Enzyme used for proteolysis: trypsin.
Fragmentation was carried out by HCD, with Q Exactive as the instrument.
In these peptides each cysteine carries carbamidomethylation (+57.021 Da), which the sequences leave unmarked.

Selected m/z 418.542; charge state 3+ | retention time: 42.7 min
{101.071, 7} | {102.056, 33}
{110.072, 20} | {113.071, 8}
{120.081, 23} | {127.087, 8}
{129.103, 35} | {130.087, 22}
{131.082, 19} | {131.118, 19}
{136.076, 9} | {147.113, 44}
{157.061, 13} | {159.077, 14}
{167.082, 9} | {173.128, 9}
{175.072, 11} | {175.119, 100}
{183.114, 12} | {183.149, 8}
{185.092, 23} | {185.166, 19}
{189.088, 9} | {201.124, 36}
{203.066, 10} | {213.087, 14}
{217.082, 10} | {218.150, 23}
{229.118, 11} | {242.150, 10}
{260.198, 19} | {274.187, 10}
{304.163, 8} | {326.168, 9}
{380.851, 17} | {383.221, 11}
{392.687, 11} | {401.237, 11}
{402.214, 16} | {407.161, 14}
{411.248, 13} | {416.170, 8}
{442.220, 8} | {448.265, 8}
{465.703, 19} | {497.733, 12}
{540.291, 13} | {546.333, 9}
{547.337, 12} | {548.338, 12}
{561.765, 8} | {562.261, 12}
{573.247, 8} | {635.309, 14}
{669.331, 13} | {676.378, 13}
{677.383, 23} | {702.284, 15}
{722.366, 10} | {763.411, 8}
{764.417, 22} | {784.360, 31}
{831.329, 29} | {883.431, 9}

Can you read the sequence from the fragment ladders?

Taking the precursor at m/z 418.542 with its charge of 3+, we get a neutral mass of 1252.604 Da.

Starting from water plus a proton (19.018), the y series reads from the C-terminus:
y1 175.119: +156.101 = R
y2 274.187: +99.068 = V
y3 411.248: +137.061 = H
y4 540.291: +129.043 = E
y5 669.331: +129.040 = E
y6 784.360: +115.029 = D
y7 883.431: +99.071 = V
Difference between MH+ and the last y ion: 370.18 = unidentified residues

So far the sequence reads [gap 370.18]VDEEHVR, with masses in place of the unread parts.

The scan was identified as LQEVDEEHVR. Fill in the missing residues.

370.18: LQE, 370.185 by calculation
Whole peptide: calculated 1252.605 Da, measured 1252.604.

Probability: 99%
Assignments:
- imm Q, 101.071
- imm E, 102.056
- imm H, 110.072
- y1, 175.119
- b2, 242.150
- y2, 274.187
- y5-H2O++, 326.168
- y9+++, 380.851
- y6++, 392.687
- y3, 411.248
- y7++, 442.220
- y8-H2O++, 497.733
- y4, 540.291
- y9-H2O++, 561.765
- y9-NH3++, 562.261
- y5, 669.331
- y6, 784.360
- y7, 883.431